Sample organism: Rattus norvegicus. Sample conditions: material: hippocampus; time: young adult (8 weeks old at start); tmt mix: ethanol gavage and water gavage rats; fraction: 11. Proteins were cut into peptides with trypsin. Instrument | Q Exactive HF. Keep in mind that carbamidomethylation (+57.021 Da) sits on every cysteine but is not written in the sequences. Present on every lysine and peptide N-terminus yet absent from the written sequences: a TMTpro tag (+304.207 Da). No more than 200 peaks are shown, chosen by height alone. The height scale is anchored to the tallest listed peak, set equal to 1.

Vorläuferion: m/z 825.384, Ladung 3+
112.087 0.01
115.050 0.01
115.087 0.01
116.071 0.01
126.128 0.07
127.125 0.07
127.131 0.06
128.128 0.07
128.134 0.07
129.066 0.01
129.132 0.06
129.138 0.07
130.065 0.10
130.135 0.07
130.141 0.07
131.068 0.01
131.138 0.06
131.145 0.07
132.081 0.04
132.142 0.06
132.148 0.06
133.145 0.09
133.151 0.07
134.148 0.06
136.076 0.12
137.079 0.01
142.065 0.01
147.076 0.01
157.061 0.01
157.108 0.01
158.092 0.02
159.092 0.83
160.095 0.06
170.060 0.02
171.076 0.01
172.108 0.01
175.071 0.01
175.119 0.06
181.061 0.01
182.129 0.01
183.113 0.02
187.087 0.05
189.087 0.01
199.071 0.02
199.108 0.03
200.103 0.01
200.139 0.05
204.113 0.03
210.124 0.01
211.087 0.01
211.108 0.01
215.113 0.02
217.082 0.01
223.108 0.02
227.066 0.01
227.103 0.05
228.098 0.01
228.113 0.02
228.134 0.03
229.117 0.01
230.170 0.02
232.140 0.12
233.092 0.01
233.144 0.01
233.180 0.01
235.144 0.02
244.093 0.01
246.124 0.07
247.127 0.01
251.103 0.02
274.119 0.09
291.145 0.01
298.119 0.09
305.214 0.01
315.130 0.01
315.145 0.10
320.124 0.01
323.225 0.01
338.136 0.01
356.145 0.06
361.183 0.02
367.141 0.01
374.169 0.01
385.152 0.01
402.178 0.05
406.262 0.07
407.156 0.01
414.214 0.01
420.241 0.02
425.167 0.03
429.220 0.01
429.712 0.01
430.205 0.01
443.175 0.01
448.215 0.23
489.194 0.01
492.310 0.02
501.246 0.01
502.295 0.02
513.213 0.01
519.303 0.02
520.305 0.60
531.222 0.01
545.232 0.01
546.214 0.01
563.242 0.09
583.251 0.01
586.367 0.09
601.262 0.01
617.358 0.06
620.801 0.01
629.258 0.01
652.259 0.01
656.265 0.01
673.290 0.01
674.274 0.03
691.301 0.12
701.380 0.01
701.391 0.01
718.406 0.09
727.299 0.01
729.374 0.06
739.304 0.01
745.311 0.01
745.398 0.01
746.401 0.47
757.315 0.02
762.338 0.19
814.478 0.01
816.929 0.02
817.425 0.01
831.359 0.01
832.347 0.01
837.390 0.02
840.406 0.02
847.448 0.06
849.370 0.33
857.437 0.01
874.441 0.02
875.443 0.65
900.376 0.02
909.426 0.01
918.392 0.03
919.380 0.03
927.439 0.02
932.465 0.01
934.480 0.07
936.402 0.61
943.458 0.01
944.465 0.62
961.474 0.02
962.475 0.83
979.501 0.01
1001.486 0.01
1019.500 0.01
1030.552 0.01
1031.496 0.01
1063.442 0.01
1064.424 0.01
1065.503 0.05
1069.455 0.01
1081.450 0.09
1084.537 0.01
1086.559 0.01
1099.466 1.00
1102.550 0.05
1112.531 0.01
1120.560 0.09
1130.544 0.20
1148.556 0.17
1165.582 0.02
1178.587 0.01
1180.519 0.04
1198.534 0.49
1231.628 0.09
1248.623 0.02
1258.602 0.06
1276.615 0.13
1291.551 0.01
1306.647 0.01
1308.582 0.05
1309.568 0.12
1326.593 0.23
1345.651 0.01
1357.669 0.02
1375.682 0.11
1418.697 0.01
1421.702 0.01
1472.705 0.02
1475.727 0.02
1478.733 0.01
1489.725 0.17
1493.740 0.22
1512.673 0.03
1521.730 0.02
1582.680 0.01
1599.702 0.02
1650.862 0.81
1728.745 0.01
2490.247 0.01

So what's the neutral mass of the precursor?
Neutral mass = 3 × (m/z − 1.00728) = 2473.130 Da.

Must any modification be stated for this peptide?
No, nothing to report.

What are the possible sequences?
TNPEESWQVYSSAQDSEGR (confidence 99%)

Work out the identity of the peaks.
- y1, 175.119
- y2, 232.140
- y3, 361.183
- y4, 448.215
- y5, 563.242
- y6, 691.301
- y7, 762.338
- y8, 849.370
- y9, 936.402
- y10, 1099.466
- y11, 1198.534
- y12, 1326.593
- y13, 1512.673
- y14, 1599.702
- y15, 1728.745
- b1, 406.262
- b2, 520.305
- b3, 617.358
- b4, 746.401
- b5, 875.443
- b6, 962.475
- b7, 1148.556
- b8, 1276.615
- b9, 1375.682
- y1-H2O, 157.108
- y1-NH3, 158.092
- y2-NH3, 215.113
- y4-H2O, 430.205
- y5-H2O, 545.232
- y5-NH3, 546.214
- y6-H2O, 673.290
- y6-NH3, 674.274
- y7-NH3, 745.311
- y8-H2O, 831.359
- y8-NH3, 832.347
- y9-H2O, 918.392
- y9-NH3, 919.380
- y10-H2O, 1081.450
- y11-H2O, 1180.519
- y12-H2O, 1308.582
- y12-NH3, 1309.568
- y14-NH3, 1582.680
- b2-H2O, 502.295
- b4-NH3, 729.374
- b5-H2O, 857.437
- b6-H2O, 944.465
- b7-H2O, 1130.544
- b8-H2O, 1258.602
- b9-H2O, 1357.669
- b10-NH3, 1521.730
- a2, 492.310
- a4, 718.406
- a5, 847.448
- a6, 934.480
- a7, 1120.560
- a8, 1248.623
- SS-CO internal, 147.076
- SS-H2O internal, 157.061
- AQ-CO internal, 172.108
- SS internal, 175.071
- ES-CO internal, 189.087
- ES-H2O internal, 199.071
- PE-CO internal, 199.108
- AQ internal, 200.103
- QV-CO internal, 200.139
- ES internal, 217.082
- YS-CO internal, 223.108
- PE internal, 227.103
- QV internal, 228.134
- YS-H2O internal, 233.092
- QD internal, 244.093
- SW-CO internal, 246.124
- YS internal, 251.103
- SW internal, 274.119
- AQD internal, 315.130
- WQ internal, 315.145
- YSS-H2O internal, 320.124
- YSS internal, 338.136
- PEE internal, 356.145
- SSAQ internal, 374.169
- SWQ internal, 402.178
- WQV internal, 414.214
- PEES internal, 443.175
- SWQV internal, 501.246
- ESWQ internal, 531.222
- PEESW internal, 629.258
- PEESWQ internal, 757.315
- imm. R-NH3, 112.087
- imm. Y, 136.076
- imm. W, 159.092
- cleaved tag, 305.214
- tag reporter, 126.128
- tag reporter, 127.125
- tag reporter, 127.131
- tag reporter, 128.128
- tag reporter, 128.134
- tag reporter, 129.132
- tag reporter, 129.138
- tag reporter, 130.135
- tag reporter, 130.141
- tag reporter, 131.138
- tag reporter, 131.145
- tag reporter, 132.142
- tag reporter, 132.148
- tag reporter, 133.145
- tag reporter, 133.151
- tag reporter, 134.148
- imm. Y isotope, 137.079
- imm. W isotope, 160.095
- y2 isotope, 233.144
- SW-CO internal isotope, 247.127

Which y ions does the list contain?
y1, y2, y3, y4, y5, y6, y7, y8, y9, y10, y11, y12, y13, y14 and y15.